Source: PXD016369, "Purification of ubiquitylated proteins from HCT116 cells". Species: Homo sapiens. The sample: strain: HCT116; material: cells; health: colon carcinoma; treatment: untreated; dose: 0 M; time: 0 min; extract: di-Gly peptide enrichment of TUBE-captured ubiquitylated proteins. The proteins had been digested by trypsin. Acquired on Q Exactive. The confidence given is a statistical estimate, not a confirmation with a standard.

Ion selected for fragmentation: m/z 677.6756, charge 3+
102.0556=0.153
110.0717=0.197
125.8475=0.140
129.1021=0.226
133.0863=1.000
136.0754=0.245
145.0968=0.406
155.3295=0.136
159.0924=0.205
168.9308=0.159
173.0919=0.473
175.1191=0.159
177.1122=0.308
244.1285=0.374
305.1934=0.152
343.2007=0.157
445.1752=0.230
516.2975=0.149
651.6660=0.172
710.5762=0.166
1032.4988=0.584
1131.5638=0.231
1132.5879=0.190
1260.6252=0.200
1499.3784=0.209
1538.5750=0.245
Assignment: TAAVWEEIVGESNDK[GG]LR
Chance of being right: 0.90
Monoisotopic mass: 2030.0069 Da
Mass error: -0.9 ppm
Share of listed intensity explained: 40%
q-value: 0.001
Source protein: Nucleoporin SEH1 (SEH1L, Q96EE3)
Residues: 82-98
Species: Homo sapiens
Precursor neutral mass: 2030.005 Da
Order taken from the database: T1-A2, W5-I8, G10-L16
Fragment assignments:
  175.1191 y1
  1032.4988 y8
  1131.5638 y9
  173.0919 b2
  244.1285 b3
  343.2007 b4
  145.0968 a2
  102.0556 immonium E
  159.0924 immonium W